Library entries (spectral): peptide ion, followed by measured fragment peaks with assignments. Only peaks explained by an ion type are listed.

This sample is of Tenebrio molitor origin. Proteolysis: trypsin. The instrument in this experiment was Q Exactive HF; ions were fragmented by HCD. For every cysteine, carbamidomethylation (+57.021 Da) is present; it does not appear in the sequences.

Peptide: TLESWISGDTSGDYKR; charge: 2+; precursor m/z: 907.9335
[136.076,7][immonium Y] [159.092,14][immonium W] [175.119,24][y1] [187.144,45][a2]
[215.139,37][b2] [274.119,13][int(SW)] [344.182,12][b3] [385.151,10][int(ESW-H2O)]
[403.163,7][int(ESW)] [413.204,11][b4-H2O] [431.213,11][b4] [466.278,17][y3]
[589.301,10][a5] [599.284,16][b5-H2O] [617.296,7][b5] [638.336,5][y5]
[712.369,6][b6-H2O] [725.360,7][y6] [826.404,27][y7] [941.435,8][y8]
[998.455,34][y9] [1068.467,6][y10-NH3] [1085.487,100][y10] [1090.515,7][b10]
[1198.569,52][y11] [1384.650,14][y12] [1471.687,12][y13] [1600.741,7][y14]
ID confidence: 99%

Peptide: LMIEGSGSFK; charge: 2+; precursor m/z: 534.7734
[120.081,47][immonium F] [129.102,100][y1-H2O] [130.087,27][y1-NH3] [147.113,42][y1]
[217.137,81][a2] [245.132,39][b2] [294.183,12][y2] [438.238,9][y4]
[582.289,41][y6] [693.318,13][y7-H2O] [711.331,44][y7] [824.416,56][y8]
[955.453,13][y9]
ID confidence: 99%

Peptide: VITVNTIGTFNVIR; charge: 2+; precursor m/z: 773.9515
[120.081,84][immonium F] [175.119,37][y1] [185.165,57][a2] [213.160,49][b2]
[288.204,11][y2] [296.197,42][b3-H2O] [314.207,29][b3] [395.264,14][b4-H2O]
[749.438,13][y6] [806.454,100][y7] [919.542,50][y8] [1020.587,36][y9]
[1116.615,11][y10-H2O] [1117.601,15][y10-NH3] [1134.629,73][y10] [1233.698,19][y11]
[1334.749,28][y12]
ID confidence: 99%

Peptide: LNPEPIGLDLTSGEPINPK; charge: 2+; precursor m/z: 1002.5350
[129.102,62][y1-H2O] [200.139,31][a2] [228.134,93][b2] [244.166,56][y2]
[325.188,26][b3] [358.214,22][y3] [399.224,36][int(IGLD)] [496.280,29][int(PIGLD)]
[568.345,76][y5] [697.398,22][y6] [775.927,87][y15^2+] [841.442,33][y8]
[888.977,30][y17^2+] [942.488,40][y9] [1055.575,32][y10] [1170.601,48][y11]
[1283.694,26][y12] [1340.702,61][y13] [1550.844,100][y15]
ID confidence: 99%

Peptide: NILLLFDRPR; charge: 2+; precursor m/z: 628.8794
[120.081,71][immonium F] [158.092,14][y1-NH3] [175.119,100][y1] [200.140,75][a2]
[228.135,63][b2] [272.173,23][y2] [341.219,37][b3] [428.274,37][y3]
[454.303,12][b4] [515.312,15][y8^2+] [673.341,12][y5-NH3] [786.426,22][y6-NH3]
[899.508,23][y7-NH3] [916.542,19][y7]
ID confidence: 99%